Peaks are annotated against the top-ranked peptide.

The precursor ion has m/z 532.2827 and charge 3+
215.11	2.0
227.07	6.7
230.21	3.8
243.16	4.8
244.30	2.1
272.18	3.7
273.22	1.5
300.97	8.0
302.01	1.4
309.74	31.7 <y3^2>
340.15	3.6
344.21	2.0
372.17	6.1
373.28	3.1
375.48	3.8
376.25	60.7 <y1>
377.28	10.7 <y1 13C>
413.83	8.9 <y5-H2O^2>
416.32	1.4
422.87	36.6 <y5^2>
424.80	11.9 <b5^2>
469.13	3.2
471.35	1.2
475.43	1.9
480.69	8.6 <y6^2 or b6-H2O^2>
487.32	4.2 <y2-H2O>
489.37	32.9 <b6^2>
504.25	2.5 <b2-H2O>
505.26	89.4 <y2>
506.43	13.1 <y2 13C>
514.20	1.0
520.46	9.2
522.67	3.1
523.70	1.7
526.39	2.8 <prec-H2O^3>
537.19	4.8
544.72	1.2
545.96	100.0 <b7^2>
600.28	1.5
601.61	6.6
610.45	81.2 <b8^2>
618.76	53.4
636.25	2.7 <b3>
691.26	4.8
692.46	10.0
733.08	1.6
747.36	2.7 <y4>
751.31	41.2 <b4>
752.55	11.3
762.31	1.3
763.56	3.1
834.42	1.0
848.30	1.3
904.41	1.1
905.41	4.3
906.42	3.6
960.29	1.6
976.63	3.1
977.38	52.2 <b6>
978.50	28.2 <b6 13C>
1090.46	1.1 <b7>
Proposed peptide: (tmt)-YENDPELEK(tmt)
Match probability: 0.99
PTMs: a TMT 6/10/11-plex tag on the N-terminus and a TMT 6/10/11-plex tag on K9 | Mass error: -1.8 ppm | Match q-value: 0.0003 | Protein: Acireductone dioxygenase (ADI1, Q9BV57) | Protein positions: 46-54 | Protein's organism: Homo sapiens | Neutral mass: 1593.826 Da | Residues whose order the peaks leave open: Y1-N3

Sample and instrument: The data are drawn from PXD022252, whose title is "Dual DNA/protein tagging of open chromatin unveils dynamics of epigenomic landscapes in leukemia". Biological source: Homo sapiens. The proteins had been digested by trypsin. Instrument: LTQ Orbitrap, CID. Fragment m/z values are accurate only to about 0.5.